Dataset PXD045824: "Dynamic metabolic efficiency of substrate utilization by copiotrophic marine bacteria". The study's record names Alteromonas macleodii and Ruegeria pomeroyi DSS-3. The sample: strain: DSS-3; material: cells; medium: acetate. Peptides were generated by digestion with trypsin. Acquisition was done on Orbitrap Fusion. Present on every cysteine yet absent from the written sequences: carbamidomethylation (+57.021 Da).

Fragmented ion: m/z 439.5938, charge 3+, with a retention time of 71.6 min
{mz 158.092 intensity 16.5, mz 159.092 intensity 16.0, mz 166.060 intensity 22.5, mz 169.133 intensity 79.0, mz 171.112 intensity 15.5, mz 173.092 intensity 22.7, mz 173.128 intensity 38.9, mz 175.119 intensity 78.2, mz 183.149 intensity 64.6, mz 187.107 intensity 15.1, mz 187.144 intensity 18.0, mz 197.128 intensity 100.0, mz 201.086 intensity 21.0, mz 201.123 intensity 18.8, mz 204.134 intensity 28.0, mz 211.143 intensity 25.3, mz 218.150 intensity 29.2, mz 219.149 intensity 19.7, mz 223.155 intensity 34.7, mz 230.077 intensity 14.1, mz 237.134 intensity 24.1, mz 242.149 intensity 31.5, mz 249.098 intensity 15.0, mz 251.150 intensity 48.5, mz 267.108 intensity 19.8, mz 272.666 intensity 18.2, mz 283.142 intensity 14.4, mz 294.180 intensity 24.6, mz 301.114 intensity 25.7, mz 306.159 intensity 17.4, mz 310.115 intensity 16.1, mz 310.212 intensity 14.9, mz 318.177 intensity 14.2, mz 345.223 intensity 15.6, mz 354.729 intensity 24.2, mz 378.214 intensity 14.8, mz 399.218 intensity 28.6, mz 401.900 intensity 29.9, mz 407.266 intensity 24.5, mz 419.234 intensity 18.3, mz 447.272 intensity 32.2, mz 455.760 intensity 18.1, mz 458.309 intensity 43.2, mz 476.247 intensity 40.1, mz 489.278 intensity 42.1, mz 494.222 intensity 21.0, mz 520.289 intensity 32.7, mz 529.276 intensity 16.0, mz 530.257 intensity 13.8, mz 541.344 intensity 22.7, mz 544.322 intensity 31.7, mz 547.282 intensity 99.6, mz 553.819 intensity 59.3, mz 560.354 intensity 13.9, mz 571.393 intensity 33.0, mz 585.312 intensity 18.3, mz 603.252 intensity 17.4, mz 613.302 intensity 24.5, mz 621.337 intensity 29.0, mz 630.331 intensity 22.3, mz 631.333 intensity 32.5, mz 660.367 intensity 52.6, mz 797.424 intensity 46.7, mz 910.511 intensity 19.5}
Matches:
- LPPVIHIAGTNGK (near certain, 99%)
Error: -1.3 ppm
Share of listed intensity explained: 39%
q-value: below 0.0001
Source protein: Dihydrofolate synthase/folylpolyglutamate synthase (folC, Q5LLV3)
Species: Ruegeria pomeroyi
Neutral mass: 1315.760 Da
Order not fixed by the main ion series: P3-V4, G9-T10, G12-K13
Marked peaks: 547.282 = y6; 183.149 = a2; 553.819 = y11²⁺; 660.367 = y7; 797.424 = y8; 476.247 = y5; 447.272 = PVIH internal; 544.322 = PPVIH internal; 242.149 = IAG internal; 401.900 = y12³⁺; 399.218 = y8²⁺; 204.134 = y2; 211.143 = b2; 294.180 = PPV internal; 407.266 = b4; 910.511 = y9; 455.760 = y9²⁺; 529.276 = y6-H2O; 187.107 = y2-NH3; 310.212 = PVI internal; 318.177 = y3; 560.354 = PVIHI internal; 530.257 = y6-NH3